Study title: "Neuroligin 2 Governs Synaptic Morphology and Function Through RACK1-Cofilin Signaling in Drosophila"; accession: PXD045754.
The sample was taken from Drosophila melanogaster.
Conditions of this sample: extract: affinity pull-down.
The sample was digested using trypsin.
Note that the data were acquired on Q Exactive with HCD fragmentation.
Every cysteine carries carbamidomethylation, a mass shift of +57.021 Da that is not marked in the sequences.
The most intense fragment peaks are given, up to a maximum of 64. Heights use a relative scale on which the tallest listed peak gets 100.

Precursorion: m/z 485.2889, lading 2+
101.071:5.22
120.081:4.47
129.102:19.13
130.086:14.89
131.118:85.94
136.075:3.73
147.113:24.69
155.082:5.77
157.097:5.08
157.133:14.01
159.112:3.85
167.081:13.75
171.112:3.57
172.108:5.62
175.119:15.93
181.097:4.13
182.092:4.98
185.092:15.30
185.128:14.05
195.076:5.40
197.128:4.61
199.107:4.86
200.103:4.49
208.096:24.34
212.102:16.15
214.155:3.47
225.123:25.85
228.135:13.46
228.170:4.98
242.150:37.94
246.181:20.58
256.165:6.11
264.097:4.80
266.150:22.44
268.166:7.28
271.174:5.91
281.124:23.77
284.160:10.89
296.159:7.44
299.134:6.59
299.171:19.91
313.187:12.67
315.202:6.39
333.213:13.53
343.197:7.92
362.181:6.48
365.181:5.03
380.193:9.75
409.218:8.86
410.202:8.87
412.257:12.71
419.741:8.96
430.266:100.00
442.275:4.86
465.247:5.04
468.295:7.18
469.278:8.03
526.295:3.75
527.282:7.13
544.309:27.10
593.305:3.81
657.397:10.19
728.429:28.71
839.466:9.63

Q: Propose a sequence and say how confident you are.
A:
1. LQAINPSVK - 99%

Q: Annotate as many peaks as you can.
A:
m/z 101.071: imm Q
m/z 129.102: y1-H2O
m/z 130.086: y1-NH3
m/z 147.113: y1
m/z 157.097: internal PS-CO
m/z 157.133: internal AI-CO
m/z 167.081: internal PS-H2O
m/z 172.108: internal QA-CO
m/z 185.092: internal PS
m/z 185.128: internal AI
m/z 200.103: internal QA
m/z 212.102: internal NP
m/z 214.155: a2
m/z 225.123: b2-NH3
m/z 228.135: internal IN
m/z 228.170: y2-H2O
m/z 242.150: b2
m/z 246.181: y2
m/z 266.150: internal PSV-H2O
m/z 281.124: internal NPS-H2O
m/z 284.160: internal PSV
m/z 296.159: b3-NH3
m/z 299.134: internal NPS
m/z 299.171: internal AIN
m/z 313.187: b3
m/z 315.202: y3-H2O
m/z 333.213: y3
m/z 412.257: y4-H2O
m/z 419.741: y8-H2O++
m/z 430.266: y4
m/z 526.295: y5-H2O
m/z 527.282: y5-NH3
m/z 544.309: y5
m/z 657.397: y6
m/z 728.429: y7
m/z 839.466: y8-NH3

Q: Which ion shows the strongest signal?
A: The peak at m/z 430.266 comes from y4, that is, the last 4 residues (PSVK), charge 1+.

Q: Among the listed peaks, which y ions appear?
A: y1, y2, y3, y4, y5, y6 and y7.

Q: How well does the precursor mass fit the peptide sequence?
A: A theoretical m/z of 485.2900 puts the error at -2.3 ppm.